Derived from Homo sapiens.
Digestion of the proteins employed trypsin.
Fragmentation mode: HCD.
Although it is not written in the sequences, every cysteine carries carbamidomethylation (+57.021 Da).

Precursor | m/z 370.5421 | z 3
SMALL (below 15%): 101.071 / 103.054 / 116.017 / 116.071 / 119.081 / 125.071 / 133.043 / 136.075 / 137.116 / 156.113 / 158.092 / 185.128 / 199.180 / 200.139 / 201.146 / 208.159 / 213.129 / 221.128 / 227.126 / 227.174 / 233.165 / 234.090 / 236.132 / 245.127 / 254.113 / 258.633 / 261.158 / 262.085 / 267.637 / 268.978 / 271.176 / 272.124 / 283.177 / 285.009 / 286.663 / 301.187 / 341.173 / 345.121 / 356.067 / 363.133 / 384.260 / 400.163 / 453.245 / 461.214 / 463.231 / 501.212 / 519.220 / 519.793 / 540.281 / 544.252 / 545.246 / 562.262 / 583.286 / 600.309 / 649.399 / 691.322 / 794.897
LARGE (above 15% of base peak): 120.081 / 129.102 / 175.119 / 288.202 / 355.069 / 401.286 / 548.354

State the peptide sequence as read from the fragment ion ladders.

Precursor (3+) at m/z 370.5421: neutral mass 1108.604 Da.

Starting from water plus a proton (19.018), the y series reads from the C-terminus:
y1 175.119: +156.101 = R
y2 288.202: +113.083 = L/I
y3 401.286: +113.084 = L/I
y4 548.354: +147.068 = F
y5 649.399: +101.045 = T
Final y -> MH+: 460.21 = an unassigned stretch

Start at 1.007 (a proton) and follow the b series from the N-terminus:
b2 200.139: +199.132 = a gap, perhaps A + K
b3 301.187: +101.048 = T
b4 461.214: +160.027 = C(+57.02)
b5 562.262: +101.048 = T

What the steps support is <gap 199.132>TCTFLLR; they leave the rest open. Any L could be I.

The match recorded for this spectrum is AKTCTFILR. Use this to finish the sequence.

The gap of 199.132 is AK, calculated 199.132.
Its calculated mass is 1108.606 Da, and the precursor gives 1108.604.

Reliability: near certain
Ion assignments: {"imm F": 120.08, "y3": 401.29, "y2": 288.20, "y1": 175.12, "y4": 548.35, "y2-NH3": 271.18, "b2": 200.14, "internal TC": 262.09, "b5-H2O": 544.25, "b5": 562.26, "y1-NH3": 158.09, "internal IL-CO": 199.18, "y5": 649.40, "b4": 461.21, "internal FI-CO": 233.17, "internal IL": 227.17, "internal TCT": 363.13, "b3": 301.19, "internal TC-CO": 234.09, "b3-H2O": 283.18, "b5-NH3": 545.25, "imm C(cam)": 133.04, "b6-H2O": 691.32, "internal FI": 261.16, "y3-NH3": 384.26, "y8 2+": 519.79, "internal TCT-H2O": 345.12, "y3 2+": 201.15}